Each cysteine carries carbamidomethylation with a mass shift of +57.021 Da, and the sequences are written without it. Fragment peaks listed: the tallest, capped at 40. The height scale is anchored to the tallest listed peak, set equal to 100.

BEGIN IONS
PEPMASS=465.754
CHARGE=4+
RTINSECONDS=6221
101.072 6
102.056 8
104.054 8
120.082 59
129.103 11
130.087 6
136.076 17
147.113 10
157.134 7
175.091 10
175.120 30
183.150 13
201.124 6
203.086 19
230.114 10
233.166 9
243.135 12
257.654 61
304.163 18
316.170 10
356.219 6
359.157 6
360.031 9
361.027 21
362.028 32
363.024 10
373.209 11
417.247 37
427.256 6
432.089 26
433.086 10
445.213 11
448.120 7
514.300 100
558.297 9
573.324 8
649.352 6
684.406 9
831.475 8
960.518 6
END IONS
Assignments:
- y1, 175.120
- y2, 304.163
- y3, 417.247
- y4, 514.300
- y4²⁺, 257.654
- y6, 684.406
- y7, 831.475
- y8, 960.518
- b2, 203.086
- b3, 316.170
- b4, 445.213
- b5, 558.297
- a2, 175.091
- internal TQ, 230.114
- internal LE, 243.135
- internal LEL, 356.219
- internal TQE, 359.157
- internal ALEL, 427.256
- immonium Q, 101.072
- immonium E, 102.056
- immonium M, 104.054
- immonium F, 120.082
Top hit: MALELLTQEFGIPIER
Est. probability: 99%
Matched intensity: 67%
Protein match: Alanine--tRNA ligase, cytoplasmic (AARS1, P49588)
Position in protein: 117-132

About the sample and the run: The material is from Homo sapiens. The sample: material: bladder tissue; method: LC-MS/MS, Q Exactive HF. Protein digestion was performed with trypsin. The fragmentation method was HCD.